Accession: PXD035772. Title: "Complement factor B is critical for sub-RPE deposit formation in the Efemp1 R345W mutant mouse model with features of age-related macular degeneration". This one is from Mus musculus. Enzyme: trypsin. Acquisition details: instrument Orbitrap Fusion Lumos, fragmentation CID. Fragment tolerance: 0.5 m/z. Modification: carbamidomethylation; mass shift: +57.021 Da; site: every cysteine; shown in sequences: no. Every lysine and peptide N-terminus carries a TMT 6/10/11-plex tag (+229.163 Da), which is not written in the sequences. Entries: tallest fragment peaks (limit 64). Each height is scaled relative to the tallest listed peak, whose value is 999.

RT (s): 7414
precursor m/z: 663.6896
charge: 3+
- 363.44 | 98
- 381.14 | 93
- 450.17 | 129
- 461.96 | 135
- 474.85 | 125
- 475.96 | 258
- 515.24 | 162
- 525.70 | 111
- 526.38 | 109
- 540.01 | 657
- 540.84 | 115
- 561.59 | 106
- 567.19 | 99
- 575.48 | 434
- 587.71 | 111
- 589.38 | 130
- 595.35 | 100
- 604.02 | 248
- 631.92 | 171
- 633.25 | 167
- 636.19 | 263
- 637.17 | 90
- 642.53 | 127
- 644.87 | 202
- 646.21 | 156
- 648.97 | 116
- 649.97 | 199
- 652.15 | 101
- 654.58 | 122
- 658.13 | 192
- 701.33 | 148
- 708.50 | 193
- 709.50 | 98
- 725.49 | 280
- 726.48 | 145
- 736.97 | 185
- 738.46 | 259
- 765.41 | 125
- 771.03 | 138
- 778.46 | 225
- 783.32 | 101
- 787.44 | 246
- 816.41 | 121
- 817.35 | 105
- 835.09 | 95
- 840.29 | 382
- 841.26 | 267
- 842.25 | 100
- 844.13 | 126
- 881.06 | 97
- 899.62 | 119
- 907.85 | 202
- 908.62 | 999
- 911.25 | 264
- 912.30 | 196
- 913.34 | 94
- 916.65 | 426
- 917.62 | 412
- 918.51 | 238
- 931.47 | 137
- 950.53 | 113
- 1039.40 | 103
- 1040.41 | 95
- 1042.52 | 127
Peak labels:
b7^2: 540.01
b8^2: 575.48
y7: 840.29
b4: 725.49
y7+i: 841.26
y8: 911.25
y5: 636.19
b6^2: 475.96
b9^2: 604.02
b14^2: 907.85
y8+i: 912.30
b4-17: 708.50
b4+i: 726.48
y3: 450.17
b6: 950.53
y9: 1039.40
y6: 783.32
b4^2: 363.44
b4-17+i: 709.50
y5+i: 637.17
Likeliest peptide: RLLLPQQAGFGECDR (99%)
Theoretical neutral mass: 1988.0465 Da
Source protein: Endonuclease domain-containing 1 protein (Endod1, Q8C522)
Precursor neutral mass: 1988.047 Da
Order not fixed by the main ion series: R1-L4, P5-Q6, G11-E12, C13-D14